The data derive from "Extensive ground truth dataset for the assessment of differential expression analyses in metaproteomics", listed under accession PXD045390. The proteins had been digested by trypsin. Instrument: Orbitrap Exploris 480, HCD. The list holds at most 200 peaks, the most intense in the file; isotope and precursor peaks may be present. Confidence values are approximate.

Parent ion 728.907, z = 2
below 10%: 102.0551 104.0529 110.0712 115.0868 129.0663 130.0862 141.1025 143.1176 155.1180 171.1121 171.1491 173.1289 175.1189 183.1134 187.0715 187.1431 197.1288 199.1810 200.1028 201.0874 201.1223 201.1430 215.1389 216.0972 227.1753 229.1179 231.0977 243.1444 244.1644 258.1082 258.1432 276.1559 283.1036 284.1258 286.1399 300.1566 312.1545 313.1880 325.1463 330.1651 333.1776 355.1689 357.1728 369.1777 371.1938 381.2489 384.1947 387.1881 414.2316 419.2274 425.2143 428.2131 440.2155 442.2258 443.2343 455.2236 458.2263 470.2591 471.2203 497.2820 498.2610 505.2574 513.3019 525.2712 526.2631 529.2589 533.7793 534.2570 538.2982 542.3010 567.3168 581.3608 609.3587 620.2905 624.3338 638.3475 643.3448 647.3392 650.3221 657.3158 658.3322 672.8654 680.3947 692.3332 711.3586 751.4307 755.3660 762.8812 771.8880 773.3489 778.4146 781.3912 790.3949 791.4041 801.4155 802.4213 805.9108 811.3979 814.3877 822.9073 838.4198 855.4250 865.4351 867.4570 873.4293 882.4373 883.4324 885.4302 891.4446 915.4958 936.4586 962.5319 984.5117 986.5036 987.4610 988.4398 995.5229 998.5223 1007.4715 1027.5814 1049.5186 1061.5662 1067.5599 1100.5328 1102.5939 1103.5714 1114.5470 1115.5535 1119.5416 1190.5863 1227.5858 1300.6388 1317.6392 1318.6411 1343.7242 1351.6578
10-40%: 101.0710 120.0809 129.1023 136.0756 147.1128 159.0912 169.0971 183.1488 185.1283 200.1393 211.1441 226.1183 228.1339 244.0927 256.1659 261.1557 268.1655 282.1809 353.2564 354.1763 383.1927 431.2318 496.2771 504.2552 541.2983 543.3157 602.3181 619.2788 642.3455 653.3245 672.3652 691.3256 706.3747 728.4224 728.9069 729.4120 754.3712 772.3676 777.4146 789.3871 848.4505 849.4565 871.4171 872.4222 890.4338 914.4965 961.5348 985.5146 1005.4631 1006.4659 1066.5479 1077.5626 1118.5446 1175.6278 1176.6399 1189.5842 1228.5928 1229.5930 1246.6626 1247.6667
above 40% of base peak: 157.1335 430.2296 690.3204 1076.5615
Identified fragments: 147.1128 = y1; 276.1559 = y2; 333.1776 = y3; 430.2296 = y4; 543.3157 = y5; 706.3747 = y6; 777.4146 = y7; 848.4505 = y8; 961.5348 = y9; 1076.5615 = y10; 1175.6278 = y11; 1246.6626 = y12; 1343.7242 = y13; 672.3652 = y13^2; 211.1441 = b2; 282.1809 = b3; 381.2489 = b4; 496.2771 = b5; 609.3587 = b6; 680.3947 = b7; 751.4307 = b8; 914.4965 = b9; 1027.5814 = b10; 129.1023 = y1-H2O; 130.0862 = y1-NH3; 258.1432 = y2-H2O; 183.1488 = a2; 353.2564 = a4; 581.3608 = a6; 728.9069 = p^2; 256.1659 = int IAA; 268.1655 = int PAV; 284.1258 = int PGE; 286.1399 = int AVD; 300.1566 = int DIA; 371.1938 = int DIAA; 383.1927 = int PAVD; 419.2274 = int IAAY; 431.2318 = int YIPG; 567.3168 = int PAVDIA; 102.0551 = imm. E; 136.0756 = imm. Y; 384.1947 = int PAVD isotope; 497.2820 = b5 isotope; 672.8654 = y13^2 isotope; 729.4120 = p^2 isotope; 778.4146 = y7 isotope; 849.4565 = y8 isotope; 915.4958 = b9 isotope; 962.5319 = y9 isotope; 1077.5626 = y10 isotope; 1176.6399 = y11 isotope; 1247.6667 = y12 isotope
Call: LPAVDIAAYIPGEK, probability 0.99
Modifications: none
Monoisotopic mass: 1455.7973 Da
Share of listed intensity explained: 38%
Bonds covered: 13 of 13
Observed mass: 1455.799 Da
Order taken from the database: none